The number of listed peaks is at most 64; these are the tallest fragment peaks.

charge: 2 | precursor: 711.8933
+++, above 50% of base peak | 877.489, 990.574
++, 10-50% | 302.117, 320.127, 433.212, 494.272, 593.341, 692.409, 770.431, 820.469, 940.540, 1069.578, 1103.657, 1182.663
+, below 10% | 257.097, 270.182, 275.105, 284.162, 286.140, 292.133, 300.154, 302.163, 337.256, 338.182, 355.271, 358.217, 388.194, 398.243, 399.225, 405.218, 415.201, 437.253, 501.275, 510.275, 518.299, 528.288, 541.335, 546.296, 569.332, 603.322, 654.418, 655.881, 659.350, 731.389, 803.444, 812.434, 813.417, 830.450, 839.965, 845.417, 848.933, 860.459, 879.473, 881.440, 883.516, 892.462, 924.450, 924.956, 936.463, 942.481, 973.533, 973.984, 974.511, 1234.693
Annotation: 338.182 is y2+ +YR | 437.253 is y3+ +V | 494.272 is y4+ +G | 593.341 is y5+ +V | 692.409 is y6+ +V | 820.469 is y7+ +Q | 877.489 is y8+ +G | 990.574 is y9+ +L | 1103.657 is y10+ +I | 1234.693 is y11+ +M | 320.127 is b3+ +STM | 433.212 is b4+ +I | 546.296 is b5+ +L | 603.322 is b6+ +G | 830.450 is b8+ +QV | 803.444 is y7-NH3+ | 860.459 is y8-NH3+ | 302.117 is b3-H2O+ | 415.201 is b4-H2O+ | 528.288 is b5-H2O+ | 812.434 is b8-H2O+ | 813.417 is b8-NH3+ | 292.133 is a3+ | 405.218 is a4+ | 518.299 is a5+ | 358.217 is internal MIL | 398.243 is internal LGQV
Assignment: STMILGQVVGVYR
Conf.: 0.99
Elemental formula: C63H107N17O18S; Calculated mass: 1421.7701 Da; Mass error: +1.4 ppm; Share of listed intensity explained: 70%; Bond coverage: 10 of 12; Neutral mass: 1421.772 Da
Probably co-isolated: LKLEGLPAAGLWR [z=2] - 355.271 is b3+ | 541.335 is b5+ | 654.418 is b6+ | 770.431 is y7+ | 883.516 is y8+ | 940.540 is y9+ | 1069.578 is y10+ | 1182.663 is y11+

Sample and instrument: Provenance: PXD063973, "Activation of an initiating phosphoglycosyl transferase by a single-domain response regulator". Material from Myxococcus xanthus DK 1622 was analysed. The sample: strain: DK1622 background; material: cells. Cleaved with trypsin. Instrument and fragmentation method: Orbitrap Exploris 480, HCD.